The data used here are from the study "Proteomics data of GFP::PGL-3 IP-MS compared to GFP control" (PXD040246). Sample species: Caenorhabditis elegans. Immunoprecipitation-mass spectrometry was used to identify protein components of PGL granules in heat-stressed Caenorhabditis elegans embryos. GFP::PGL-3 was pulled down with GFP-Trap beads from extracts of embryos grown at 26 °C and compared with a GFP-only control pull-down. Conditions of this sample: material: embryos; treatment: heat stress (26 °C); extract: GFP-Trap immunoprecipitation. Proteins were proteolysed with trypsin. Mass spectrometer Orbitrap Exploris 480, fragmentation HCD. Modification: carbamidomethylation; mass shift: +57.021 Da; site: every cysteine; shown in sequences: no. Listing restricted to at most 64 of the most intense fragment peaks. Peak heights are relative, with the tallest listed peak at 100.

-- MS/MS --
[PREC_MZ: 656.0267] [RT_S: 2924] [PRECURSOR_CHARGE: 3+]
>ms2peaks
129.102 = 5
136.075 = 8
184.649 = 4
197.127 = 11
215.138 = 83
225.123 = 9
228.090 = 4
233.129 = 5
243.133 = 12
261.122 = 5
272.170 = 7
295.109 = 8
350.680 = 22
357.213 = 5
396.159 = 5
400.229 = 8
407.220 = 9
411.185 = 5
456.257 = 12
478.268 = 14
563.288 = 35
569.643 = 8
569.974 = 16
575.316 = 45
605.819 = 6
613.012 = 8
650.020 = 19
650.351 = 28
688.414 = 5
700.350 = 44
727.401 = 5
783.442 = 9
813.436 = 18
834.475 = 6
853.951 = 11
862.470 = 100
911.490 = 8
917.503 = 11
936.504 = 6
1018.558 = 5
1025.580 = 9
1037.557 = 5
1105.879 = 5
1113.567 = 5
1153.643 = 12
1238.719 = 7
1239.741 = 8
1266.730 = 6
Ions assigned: 272.170 y2; 400.229 y3; 563.288 y4; 700.350 y5; 350.680 y5^2; 813.436 y6; 407.220 y6^2; 1113.567 y9; 605.819 y10^2; 862.470 y14^2; 575.316 y14^3; 613.012 y15^3; 243.133 b2; 1025.580 b9; 1153.643 b10; 1266.730 b11; 853.951 y14-NH3^2; 225.123 b2-H2O; 215.138 a2; 1238.719 a11; 650.020 parent-H2O^3; 650.351 parent-NH3^3; 136.075 immonium Y
Interpretation: ELPFRLPTAQIHYQPR
Chance of being right: 99%
Other contenders: n/a
Modifications: none | Chemical formula: C91H140N26O23 | Monoisotopic mass: 1965.0585 Da | Precursor error: -0.1 ppm | Bond coverage: 10 of 15 | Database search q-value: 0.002 | From protein: Vitellogenin-6 (vit-6, P18948) | Location: 1304-1319 | Protein's organism: Caenorhabditis elegans | Peptide ends: one end was not made by the enzyme